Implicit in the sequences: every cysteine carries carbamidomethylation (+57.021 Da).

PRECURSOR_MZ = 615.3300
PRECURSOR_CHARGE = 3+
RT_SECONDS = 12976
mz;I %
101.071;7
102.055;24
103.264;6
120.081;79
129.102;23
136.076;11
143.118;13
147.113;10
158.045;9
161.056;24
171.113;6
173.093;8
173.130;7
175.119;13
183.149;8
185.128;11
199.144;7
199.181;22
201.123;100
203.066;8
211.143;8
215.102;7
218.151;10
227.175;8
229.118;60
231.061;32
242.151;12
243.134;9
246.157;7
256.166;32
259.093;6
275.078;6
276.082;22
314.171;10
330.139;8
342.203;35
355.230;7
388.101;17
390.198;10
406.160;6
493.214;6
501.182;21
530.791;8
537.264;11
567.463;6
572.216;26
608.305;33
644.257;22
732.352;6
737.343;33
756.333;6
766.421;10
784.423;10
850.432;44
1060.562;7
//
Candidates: {"DIILQSNPLLEAFGN(deam)AK": "99%"}
Modified residues: deamidation on N15
Elemental formula: C83H134N20O27
Theoretical neutral mass: 1842.9727 Da
Precursor error: -2.5 ppm
Intensity explained: 63%
Cleavages seen: 10 of 16
Peaks accounted for: 101.071 [imm(Q)]; 102.055 [imm(E)]; 120.081 [imm(F)]; 129.102 [y1-H2O]; 147.113 [y1]; 183.149 [PL-CO internal]; 199.181 [II-CO internal]; 201.123 [a2]; 211.143 [PL internal]; 218.151 [y2]; 227.175 [II internal]; 229.118 [b2]; 242.151 [LQ internal]; 243.134 [LE internal]; 314.171 [LEA internal]; 330.139 [QSN internal]; 342.203 [b3]; 390.198 [y4]; 530.791 [y10++]; 537.264 [y5]; 608.305 [y6]; 737.343 [y7]; 766.421 [b7-H2O]; 784.423 [b7]; 850.432 [y8]; 1060.562 [y10]

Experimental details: The biological material was derived from Homo sapiens. Proteins were subjected to digestion with trypsin. Precursors were fragmented using HCD.